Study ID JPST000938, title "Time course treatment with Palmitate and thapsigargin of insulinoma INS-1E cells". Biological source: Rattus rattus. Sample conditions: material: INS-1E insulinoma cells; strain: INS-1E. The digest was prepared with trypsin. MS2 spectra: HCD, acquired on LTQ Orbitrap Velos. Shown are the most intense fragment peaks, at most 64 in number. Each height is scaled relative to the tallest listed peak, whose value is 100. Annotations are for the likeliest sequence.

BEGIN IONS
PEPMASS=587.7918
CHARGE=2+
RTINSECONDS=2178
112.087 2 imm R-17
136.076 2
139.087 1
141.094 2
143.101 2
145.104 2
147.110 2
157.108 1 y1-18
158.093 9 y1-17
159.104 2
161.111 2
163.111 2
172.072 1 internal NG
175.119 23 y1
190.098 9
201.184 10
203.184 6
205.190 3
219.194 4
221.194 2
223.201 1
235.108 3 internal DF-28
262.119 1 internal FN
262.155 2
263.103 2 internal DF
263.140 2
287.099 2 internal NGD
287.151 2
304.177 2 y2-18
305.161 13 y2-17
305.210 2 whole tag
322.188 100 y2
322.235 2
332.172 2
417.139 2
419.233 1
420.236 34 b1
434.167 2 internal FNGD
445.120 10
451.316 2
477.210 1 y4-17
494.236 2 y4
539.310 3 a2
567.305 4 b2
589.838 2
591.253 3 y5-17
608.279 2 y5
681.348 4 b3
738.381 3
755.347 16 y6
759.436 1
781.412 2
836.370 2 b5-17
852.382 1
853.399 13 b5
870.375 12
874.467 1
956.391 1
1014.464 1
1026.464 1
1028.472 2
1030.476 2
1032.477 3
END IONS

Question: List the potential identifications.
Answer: (itraq8)-DFNGDFR
Conf.: 99%

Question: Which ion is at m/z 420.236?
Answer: The peak at m/z 420.236 is b1: the first residue (D), charge 1+.

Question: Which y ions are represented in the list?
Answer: y1, y2, y4, y5 and y6.

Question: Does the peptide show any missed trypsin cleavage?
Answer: Zero.

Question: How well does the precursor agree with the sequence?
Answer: Since the calculated m/z is 587.7933, the error works out to -2.6 ppm.